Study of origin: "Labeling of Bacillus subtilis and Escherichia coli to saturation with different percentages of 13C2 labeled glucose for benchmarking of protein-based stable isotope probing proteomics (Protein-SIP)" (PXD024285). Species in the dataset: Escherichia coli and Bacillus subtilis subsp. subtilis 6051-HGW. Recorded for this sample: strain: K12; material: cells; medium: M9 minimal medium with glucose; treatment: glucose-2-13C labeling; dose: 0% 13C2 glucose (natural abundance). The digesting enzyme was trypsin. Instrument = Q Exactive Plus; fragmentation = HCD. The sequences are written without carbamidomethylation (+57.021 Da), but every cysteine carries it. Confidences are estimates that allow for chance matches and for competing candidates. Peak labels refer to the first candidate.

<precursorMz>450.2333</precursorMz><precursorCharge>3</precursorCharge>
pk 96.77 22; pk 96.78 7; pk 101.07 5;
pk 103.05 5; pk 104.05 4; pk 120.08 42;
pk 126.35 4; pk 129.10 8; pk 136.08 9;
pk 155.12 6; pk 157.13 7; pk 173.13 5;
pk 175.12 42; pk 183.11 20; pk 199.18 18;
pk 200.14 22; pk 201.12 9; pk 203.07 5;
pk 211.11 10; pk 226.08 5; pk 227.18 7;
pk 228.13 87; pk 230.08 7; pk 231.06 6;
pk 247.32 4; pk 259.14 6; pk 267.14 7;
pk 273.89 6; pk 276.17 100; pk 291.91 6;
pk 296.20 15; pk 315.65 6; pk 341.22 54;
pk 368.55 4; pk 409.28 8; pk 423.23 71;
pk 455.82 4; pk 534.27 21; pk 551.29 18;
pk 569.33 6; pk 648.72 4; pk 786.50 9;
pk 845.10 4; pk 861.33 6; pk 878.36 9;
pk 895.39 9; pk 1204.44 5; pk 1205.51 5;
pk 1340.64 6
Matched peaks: imm(Q) 101.07, imm(F) 120.08, y1+ 175.12, internal LL-CO 199.18, a2+ 200.14, internal DD-CO 203.07, b2-NH3+ 211.11, internal LL 227.18, b2+ 228.13, internal DN 230.08, internal DD 231.06, y2-NH3+ 259.14, y4-H2O++ 267.14, y2+ 276.17, b3+ 341.22, y3+ 423.23, y4-NH3+ 534.27, y4+ 551.29, b5+ 569.33, y7-NH3+ 878.36, y7+ 895.39
First choice: INLLDDNQFTR (0.99)
Mods: none | Bonds covered: 8 of 10 | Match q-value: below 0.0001